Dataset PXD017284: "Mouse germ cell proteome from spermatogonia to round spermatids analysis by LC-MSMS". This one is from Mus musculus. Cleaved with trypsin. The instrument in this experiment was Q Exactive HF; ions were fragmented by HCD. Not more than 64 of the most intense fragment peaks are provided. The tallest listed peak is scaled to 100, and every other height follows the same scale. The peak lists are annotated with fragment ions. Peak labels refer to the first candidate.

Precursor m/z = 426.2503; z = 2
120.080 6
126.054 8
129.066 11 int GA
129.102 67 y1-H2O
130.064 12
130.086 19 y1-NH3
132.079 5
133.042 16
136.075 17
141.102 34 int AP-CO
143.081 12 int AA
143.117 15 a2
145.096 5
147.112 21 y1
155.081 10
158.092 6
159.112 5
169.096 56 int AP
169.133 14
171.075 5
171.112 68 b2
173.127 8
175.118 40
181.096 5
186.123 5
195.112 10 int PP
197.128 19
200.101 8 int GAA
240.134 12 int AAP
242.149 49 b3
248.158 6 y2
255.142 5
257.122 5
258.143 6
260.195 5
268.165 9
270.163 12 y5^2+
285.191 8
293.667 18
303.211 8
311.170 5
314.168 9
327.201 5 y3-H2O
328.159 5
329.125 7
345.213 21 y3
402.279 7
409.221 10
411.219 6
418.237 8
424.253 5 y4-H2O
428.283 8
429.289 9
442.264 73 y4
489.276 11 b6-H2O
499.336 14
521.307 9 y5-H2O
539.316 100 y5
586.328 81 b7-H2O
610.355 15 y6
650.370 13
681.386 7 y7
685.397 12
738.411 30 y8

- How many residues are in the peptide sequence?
  Length: 9 residues.

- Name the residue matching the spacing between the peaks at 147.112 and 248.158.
  That is a gap of 101.046, so it matches threonine (T) (residue mass 101.048).

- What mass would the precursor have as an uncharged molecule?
  It is 850.486 Da, since (m/z − 1.00728) × 2 gives that value.

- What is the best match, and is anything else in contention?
  LGAAPPPTK, almost certain

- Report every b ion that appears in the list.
  b2 and b3.

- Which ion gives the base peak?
  Assignment for m/z 539.316: y5, i.e. the last 5 residues (PPPTK), charge 1+.